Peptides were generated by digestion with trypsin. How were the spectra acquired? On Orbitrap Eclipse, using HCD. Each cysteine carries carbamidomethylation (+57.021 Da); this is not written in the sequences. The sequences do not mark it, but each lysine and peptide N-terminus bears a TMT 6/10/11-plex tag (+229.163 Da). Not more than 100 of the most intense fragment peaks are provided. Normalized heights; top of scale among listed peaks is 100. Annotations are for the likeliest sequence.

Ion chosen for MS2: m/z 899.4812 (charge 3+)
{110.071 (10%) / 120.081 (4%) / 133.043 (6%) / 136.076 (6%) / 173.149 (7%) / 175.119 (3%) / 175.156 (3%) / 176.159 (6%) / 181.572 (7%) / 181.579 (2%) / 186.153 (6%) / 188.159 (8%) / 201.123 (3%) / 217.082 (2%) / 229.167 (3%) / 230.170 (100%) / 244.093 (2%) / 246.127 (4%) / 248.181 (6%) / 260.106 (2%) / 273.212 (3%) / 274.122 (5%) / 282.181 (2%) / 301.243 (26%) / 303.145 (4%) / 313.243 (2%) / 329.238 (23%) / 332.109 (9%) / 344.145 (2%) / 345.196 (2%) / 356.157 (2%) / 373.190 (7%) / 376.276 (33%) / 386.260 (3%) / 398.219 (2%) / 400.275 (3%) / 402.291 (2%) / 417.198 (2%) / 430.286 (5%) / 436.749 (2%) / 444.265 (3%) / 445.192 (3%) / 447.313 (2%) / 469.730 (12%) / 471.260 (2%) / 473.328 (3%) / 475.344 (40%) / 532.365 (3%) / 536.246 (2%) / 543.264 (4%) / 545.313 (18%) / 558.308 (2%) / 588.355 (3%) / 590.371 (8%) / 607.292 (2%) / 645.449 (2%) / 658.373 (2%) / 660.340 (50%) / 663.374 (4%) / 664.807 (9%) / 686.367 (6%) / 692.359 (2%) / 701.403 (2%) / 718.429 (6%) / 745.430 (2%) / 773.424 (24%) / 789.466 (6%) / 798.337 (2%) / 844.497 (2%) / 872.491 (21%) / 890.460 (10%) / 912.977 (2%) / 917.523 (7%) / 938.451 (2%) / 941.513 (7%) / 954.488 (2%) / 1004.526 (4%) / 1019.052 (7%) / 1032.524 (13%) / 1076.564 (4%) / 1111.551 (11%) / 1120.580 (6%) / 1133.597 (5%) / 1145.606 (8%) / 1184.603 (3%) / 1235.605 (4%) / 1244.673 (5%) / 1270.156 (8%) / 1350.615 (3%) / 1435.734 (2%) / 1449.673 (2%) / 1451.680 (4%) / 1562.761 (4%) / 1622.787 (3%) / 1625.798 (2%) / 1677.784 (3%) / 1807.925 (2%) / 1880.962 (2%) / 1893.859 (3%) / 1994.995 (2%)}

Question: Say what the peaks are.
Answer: 376.28 [y1 +K] | 475.34 [y2 +V] | 590.37 [y3 +D] | 718.43 [y4 +Q] | 789.47 [y5 +A] | 917.52 [y6 +Q] | 1133.60 [y8 +TD] | 912.98 [y13^2] | 1019.05 [y15^2 +LV] | 1076.56 [y16^2 +D] | 1184.60 [y18^2 +TD] | 329.24 [b1 +V] | 430.29 [b2 +T] | 545.31 [b3 +D] | 660.34 [b4 +D] | 773.42 [b5 +L] | 872.49 [b6 +V] | 1032.52 [b7 +C] | 1145.61 [b8 +L] | 1244.67 [b9 +V] | 890.46 [b13^2] | 954.49 [b14^2 +Q] | 1111.55 [b17^2 +AQD] | 701.40 [y4-17] | 1435.73 [y10-17] | 1807.93 [y13-17] | 301.24 [a1] | 402.29 [a2] | 745.43 [a5] | 844.50 [a6] | 1004.53 [a7] | 217.08 [internal TD] | 244.09 [internal DQ] | 246.13 [internal CL-28] | 260.11 [internal VC] | 274.12 [internal CL] | 332.11 [internal TDD] | 344.15 [internal DDL] | 373.19 [internal LVC] | 445.19 [internal TDDL] | 536.25 [internal YRTD] | 133.04 [imm. C(cam)] | 136.08 [imm. Y] | 230.17 [cleaved tag]

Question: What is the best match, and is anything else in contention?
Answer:
- VTDDLVCLVYRTDQAQDVK - firm